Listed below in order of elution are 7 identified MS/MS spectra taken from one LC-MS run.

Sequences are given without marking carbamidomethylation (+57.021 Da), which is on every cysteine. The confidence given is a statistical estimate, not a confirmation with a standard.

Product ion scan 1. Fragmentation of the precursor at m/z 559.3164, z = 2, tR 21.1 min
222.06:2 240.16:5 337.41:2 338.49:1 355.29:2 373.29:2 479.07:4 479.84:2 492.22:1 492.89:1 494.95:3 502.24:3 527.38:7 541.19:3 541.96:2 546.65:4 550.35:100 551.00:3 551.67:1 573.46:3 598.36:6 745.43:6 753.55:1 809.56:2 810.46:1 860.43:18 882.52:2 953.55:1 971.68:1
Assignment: EKDFAPVIAK (confidence 99%)
PTMs: none
Formula: C52H84N12O15
Intensity explained: 79%
Cleavages seen: 5 of 9
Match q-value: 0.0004
Neutral mass: 1116.618 Da
Marked peaks: 240.16 is b2-H2O; 355.29 is b3-H2O; 494.95 is y9^2+; 502.24 is b4-H2O; 527.38 is y5; 550.35 is parent-H2O^2+; 598.36 is y6; 745.43 is y7; 860.43 is y8

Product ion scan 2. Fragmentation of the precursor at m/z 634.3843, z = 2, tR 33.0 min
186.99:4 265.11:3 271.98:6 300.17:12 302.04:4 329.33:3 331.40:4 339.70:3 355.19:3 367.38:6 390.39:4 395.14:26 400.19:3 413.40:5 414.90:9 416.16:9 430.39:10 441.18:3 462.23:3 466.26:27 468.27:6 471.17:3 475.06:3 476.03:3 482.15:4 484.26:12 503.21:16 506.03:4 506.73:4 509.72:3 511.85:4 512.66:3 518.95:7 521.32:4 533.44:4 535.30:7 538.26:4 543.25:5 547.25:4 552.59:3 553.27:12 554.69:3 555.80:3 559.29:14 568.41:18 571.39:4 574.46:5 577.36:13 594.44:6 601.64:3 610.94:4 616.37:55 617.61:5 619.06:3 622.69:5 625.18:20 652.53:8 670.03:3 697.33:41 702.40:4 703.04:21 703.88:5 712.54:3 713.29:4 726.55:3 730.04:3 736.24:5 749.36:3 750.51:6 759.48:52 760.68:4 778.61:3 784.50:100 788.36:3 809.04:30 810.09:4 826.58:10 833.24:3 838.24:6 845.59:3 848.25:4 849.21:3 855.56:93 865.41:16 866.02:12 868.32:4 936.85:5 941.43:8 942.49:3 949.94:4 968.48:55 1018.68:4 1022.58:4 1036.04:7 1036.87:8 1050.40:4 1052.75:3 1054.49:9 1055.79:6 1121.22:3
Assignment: EGIIASPGIVIAK (confidence 99%)
PTMs: none
Formula: C58H102N14O17
Intensity explained: 41%
Cleavages seen: 6 of 12
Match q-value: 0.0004
Neutral mass: 1266.754 Da
Marked peaks: 186.99 is b2; 300.17 is b3; 395.14 is b4-H2O; 430.39 is y4; 466.26 is b5-H2O; 484.26 is b5; 553.27 is b6-H2O; 571.39 is b6; 625.18 is parent-H2O^2+; 697.33 is y7; 784.50 is y8; 855.56 is y9; 968.48 is y10

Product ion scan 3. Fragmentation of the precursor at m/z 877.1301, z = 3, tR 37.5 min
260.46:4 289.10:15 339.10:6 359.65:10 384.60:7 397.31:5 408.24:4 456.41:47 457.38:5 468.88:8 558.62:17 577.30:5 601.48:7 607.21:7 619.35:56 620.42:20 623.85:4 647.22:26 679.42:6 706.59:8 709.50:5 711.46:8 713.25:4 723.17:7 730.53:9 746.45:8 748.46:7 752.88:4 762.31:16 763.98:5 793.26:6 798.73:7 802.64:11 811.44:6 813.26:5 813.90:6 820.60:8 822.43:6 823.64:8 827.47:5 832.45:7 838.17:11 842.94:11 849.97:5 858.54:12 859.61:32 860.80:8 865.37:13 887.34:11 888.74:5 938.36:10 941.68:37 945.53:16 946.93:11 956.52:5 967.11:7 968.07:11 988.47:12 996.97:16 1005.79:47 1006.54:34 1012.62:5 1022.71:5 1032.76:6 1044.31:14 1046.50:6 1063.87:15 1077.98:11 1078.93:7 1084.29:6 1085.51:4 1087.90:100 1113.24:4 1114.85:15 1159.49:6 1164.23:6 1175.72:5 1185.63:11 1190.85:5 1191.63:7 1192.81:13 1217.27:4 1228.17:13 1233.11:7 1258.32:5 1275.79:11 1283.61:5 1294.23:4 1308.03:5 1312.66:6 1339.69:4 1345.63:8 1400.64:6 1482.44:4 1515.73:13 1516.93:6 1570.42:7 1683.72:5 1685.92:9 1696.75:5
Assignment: KLYSDAPGIVLQDDPANNVYPLAR (confidence 99%)
PTMs: none
Formula: C118H185N31O37
Intensity explained: 36%
Cleavages seen: 11 of 23
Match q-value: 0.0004
Neutral mass: 2628.368 Da
Marked peaks: 456.41 is y4; 457.38 is y4 iso1; 607.21 is b5; 619.35 is y5; 620.42 is y5 iso1; 945.53 is b9; 956.52 is b18^2+; 996.97 is b19-H2O^2+; 1005.79 is b19^2+; 1087.90 is b20^2+; 1113.24 is y21^2+; 1114.85 is y10; 1185.63 is y22-H2O^2+; 1192.81 is b22^2+; 1228.17 is b23^2+; 1400.64 is b13; 1515.73 is b14; 1683.72 is b16

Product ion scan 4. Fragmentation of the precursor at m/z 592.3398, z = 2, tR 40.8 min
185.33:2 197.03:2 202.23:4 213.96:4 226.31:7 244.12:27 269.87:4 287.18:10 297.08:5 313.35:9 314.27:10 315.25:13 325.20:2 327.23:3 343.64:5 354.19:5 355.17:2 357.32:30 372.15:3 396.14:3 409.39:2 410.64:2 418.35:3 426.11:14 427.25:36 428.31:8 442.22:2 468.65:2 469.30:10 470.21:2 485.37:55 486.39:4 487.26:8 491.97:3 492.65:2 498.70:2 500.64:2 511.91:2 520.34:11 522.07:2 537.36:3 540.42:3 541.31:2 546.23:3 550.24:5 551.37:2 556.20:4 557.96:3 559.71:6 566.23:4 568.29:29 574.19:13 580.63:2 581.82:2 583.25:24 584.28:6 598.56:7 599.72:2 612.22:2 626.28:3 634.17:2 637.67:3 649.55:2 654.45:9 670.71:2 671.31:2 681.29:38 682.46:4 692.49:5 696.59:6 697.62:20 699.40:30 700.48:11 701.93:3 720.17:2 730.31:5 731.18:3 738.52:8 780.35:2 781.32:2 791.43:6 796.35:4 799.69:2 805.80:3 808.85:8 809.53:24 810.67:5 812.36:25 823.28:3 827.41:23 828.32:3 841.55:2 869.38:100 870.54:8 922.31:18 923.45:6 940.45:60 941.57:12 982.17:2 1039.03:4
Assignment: SGGLGDVLGALPK (confidence 99%)
PTMs: none
Formula: C52H90N14O17
Intensity explained: 66%
Cleavages seen: 8 of 12
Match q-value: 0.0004
Neutral mass: 1182.665 Da
Marked peaks: 202.23 is b3; 244.12 is y2; 287.18 is a4; 297.08 is b4-H2O; 315.25 is b4; 354.19 is b5-H2O; 357.32 is y3; 372.15 is b5; 469.30 is b6-H2O; 470.21 is b6-H2O iso1; 485.37 is y5; 486.39 is y5 iso1; 487.26 is b6; 520.34 is y11^2+; 568.29 is b7-H2O; 583.25 is parent-H2O^2+; 681.29 is b8-H2O; 682.46 is b8-H2O iso1; 697.62 is y7; 699.40 is b8; 700.48 is b8 iso1; 738.52 is b9-H2O; 809.53 is b10-H2O; 810.67 is b10-H2O iso1; 812.36 is y8; 827.41 is b10; 828.32 is b10 iso1; 869.38 is y9; 870.54 is y9 iso1; 940.45 is b11; 941.57 is b11 iso1

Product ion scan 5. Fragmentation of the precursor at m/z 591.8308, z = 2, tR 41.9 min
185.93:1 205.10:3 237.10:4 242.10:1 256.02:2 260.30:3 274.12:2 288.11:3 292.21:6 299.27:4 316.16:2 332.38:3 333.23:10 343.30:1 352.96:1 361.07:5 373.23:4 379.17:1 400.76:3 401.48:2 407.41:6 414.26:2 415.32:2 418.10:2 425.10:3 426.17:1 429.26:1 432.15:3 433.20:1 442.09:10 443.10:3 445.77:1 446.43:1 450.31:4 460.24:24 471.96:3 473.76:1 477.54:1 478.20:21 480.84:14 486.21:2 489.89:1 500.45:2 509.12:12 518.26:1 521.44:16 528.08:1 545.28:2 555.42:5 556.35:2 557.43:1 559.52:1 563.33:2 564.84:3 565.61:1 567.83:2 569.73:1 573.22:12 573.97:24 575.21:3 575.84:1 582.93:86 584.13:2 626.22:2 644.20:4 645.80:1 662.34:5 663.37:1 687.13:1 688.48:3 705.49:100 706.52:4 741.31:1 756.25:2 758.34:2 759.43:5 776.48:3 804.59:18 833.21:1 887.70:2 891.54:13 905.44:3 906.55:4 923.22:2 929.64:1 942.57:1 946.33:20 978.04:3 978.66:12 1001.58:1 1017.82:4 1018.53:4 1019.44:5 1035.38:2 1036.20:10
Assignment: FGSSVIANFIK (confidence 99%)
PTMs: none
Formula: C56H87N13O15
Intensity explained: 63%
Cleavages seen: 7 of 10
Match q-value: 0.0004
Neutral mass: 1181.647 Da
Marked peaks: 205.10 is b2; 260.30 is y2; 274.12 is b3-H2O; 292.21 is b3; 361.07 is b4-H2O; 407.41 is y3; 450.31 is a5; 460.24 is b5-H2O; 478.20 is b5; 480.84 is y9-H2O^2+; 521.44 is y4; 573.22 is b6-H2O; 582.93 is parent-H2O^2+; 662.34 is b7; 663.37 is b7 iso1; 688.48 is y6-NH3; 705.49 is y6; 706.52 is y6 iso1; 758.34 is b8-H2O; 759.43 is b8-NH3; 776.48 is b8; 804.59 is y7; 891.54 is y8; 905.44 is b9-H2O; 906.55 is b9-NH3; 978.66 is y9

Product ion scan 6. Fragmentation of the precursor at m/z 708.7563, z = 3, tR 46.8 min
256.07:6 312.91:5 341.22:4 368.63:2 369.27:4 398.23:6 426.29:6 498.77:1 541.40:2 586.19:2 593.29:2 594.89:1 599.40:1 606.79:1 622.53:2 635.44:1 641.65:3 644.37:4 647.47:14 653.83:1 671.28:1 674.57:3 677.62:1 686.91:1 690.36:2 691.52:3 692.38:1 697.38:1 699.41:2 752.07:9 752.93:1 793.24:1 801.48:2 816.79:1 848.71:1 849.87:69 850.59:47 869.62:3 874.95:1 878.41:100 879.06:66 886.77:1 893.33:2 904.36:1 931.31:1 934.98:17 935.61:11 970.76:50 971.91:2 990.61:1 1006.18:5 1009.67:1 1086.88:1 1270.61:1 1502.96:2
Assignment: LAAIGPVPEVLNLTHPELIK (confidence 99%)
PTMs: none
Formula: C99H166N24O27
Intensity explained: 63%
Cleavages seen: 7 of 19
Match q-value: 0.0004
Neutral mass: 2123.247 Da
Marked peaks: 256.07 is b3; 341.22 is a4; 369.27 is b4; 398.23 is a5; 426.29 is b5; 586.19 is y16^3+; 644.37 is b13^2+; 647.47 is y18^3+; 691.52 is a8; 752.07 is y13^2+; 849.87 is y15^2+; 869.62 is y16-H2O^2+; 878.41 is y16^2+; 934.98 is y17^2+; 970.76 is y18^2+; 1006.18 is y19^2+

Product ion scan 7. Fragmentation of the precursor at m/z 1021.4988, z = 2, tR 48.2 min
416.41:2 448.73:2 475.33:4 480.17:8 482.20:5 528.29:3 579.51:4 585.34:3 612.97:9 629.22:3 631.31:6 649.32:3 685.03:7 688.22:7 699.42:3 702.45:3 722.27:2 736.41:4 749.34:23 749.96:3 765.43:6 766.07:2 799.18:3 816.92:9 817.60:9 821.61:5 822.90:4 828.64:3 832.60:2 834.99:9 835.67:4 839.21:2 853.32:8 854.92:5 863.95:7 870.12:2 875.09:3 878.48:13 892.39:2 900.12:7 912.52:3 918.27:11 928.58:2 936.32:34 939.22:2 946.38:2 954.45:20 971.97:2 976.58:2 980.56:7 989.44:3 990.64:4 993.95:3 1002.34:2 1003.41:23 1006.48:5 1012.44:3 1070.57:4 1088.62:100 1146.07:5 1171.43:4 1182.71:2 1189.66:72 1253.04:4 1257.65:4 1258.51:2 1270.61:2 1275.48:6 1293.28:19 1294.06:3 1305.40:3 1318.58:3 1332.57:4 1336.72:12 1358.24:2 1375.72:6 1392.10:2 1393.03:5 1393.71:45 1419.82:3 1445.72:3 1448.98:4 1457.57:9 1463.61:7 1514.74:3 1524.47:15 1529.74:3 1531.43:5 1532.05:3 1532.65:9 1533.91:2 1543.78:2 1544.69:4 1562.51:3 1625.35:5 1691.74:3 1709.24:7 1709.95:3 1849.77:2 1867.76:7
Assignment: SIDTTMGFTPLEGLVM(ox)GTR (confidence 99%)
PTMs: oxidation on M16
Formula: C87H144N22O30S2
Intensity explained: 52%
Cleavages seen: 9 of 18
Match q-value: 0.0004
Neutral mass: 2040.983 Da
Marked peaks: 480.17 is y4; 631.31 is b6-H2O; 649.32 is b6; 688.22 is b7-H2O; 749.34 is y7; 853.32 is b8; 863.95 is y16^2+; 878.48 is y8; 936.32 is b9-H2O; 954.45 is b9; 1070.57 is y10-H2O; 1088.62 is y10; 1189.66 is y11; 1332.57 is b13-H2O; 1336.72 is y12; 1375.72 is y13-H2O; 1393.71 is y13; 1445.72 is b14-H2O; 1463.61 is b14; 1544.69 is b15-H2O; 1691.74 is b16-H2O; 1849.77 is b18-H2O

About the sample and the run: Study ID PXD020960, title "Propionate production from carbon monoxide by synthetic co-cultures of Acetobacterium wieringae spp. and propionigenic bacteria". Organisms in this study: Acetobacterium wieringae and Anaerotignum neopropionicum DSM 3847. The study asks how a synthetic co-culture of the carboxydotrophic acetogen Acetobacterium wieringae strain JM and the propionigenic Anaerotignum neopropionicum converts carbon monoxide into propionate. Co-cultures grown on CO with acetate were sampled for proteomics at the acetogenic phase (day 4) and at later propionigenic phases (days 11 and 15); gel lanes were cut into slices and measured separately. Digestion was done with trypsin. Instrument: LTQ Orbitrap (fragmentation by CID). Fragment m/z values are accurate only to about 0.5.